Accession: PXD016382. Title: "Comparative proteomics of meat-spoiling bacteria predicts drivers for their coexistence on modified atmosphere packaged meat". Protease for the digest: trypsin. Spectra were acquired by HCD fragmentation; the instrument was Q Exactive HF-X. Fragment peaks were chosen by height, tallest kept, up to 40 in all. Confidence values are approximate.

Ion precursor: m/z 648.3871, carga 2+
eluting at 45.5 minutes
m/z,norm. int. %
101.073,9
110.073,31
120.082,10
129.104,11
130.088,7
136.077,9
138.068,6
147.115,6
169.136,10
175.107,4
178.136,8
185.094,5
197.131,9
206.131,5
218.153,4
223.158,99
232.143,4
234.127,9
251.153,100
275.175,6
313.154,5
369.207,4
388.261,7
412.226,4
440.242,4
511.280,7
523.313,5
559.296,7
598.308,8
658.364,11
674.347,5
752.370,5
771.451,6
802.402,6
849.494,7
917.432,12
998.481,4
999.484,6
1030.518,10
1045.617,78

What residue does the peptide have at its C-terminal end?
It is lysine (K).

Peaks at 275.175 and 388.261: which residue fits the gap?
The difference is 113.086, which corresponds to leucine or isoleucine (L/I), residue mass 113.084.

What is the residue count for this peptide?
It has 12 residues.

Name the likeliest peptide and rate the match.
HLPVSQFVIGAK (confident, 99%)

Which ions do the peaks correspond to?
101.07 imm. Q
110.07 imm. H
120.08 imm. F
129.10 y1-18
130.09 y1-17
147.12 y1
169.14 internal PV-28
197.13 internal PV
218.15 y2
223.16 a2
251.15 b2
275.18 y3
388.26 y4
412.23 internal PVSQ
523.31 y10^2
559.30 internal PVSQF
658.36 internal PVSQFV
849.49 y8
1045.62 y10

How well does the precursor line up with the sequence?
Calculated m/z: 648.3772; error: +15.3 ppm.

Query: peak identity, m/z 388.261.
For m/z 388.261, the assignment is y4: the last 4 residues (IGAK), charge 1+.

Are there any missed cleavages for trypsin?
Missed sites: 0.